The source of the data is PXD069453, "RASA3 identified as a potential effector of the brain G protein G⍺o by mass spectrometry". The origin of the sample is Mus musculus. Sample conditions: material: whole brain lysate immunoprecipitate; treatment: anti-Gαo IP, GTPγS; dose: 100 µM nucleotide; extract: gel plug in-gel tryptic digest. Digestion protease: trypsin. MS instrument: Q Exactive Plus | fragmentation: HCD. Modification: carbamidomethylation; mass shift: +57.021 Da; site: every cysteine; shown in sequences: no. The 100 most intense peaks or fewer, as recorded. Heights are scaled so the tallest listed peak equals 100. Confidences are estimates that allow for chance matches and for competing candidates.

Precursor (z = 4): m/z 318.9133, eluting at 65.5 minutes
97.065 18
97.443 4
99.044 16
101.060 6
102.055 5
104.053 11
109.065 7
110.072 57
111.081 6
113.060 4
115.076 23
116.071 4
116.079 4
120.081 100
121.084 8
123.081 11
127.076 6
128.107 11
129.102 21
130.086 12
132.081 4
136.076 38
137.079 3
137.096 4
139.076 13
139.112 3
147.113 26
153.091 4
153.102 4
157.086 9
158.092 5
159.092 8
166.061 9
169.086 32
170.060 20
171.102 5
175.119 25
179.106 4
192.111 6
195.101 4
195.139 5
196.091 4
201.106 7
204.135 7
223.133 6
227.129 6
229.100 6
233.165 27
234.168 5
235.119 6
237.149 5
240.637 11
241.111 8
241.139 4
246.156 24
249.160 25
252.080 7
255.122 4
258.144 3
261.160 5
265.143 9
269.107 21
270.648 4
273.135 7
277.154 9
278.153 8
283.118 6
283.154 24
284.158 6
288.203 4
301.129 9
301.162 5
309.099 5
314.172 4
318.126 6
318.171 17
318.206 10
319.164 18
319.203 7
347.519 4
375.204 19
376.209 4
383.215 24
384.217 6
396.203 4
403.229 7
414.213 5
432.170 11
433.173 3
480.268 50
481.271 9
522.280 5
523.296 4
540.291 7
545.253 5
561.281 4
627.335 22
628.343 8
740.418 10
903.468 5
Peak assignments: y1 175.119, y2 246.156, y3 383.215, y3²⁺ 192.111, y4 480.268, y4²⁺ 240.637, y5 627.335, y5²⁺ 314.172, y6 740.418, y8³⁺ 347.519, y1-NH3 158.092, internal-HYI 414.213, internal-MHY 432.170, internal-MHYI 545.253, internal-HYIF 561.281, M immonium 104.053, H immonium 110.072, F immonium 120.081, Y immonium 136.076, F immonium 13C 121.084, Y immonium 13C 137.079, y4²⁺ 13C 241.139, y3 13C 384.217, internal-MHY 13C 433.173, y4 13C 481.271, y5 13C 628.343
Candidate: TMHYIFPHAR
How sure: confident, 99%
Calculated monoisotopic mass: 1271.6233 Da; Precursor error: +0.6 ppm; Bond coverage: 7 of 9; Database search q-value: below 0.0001; Observed mass: 1271.624 Da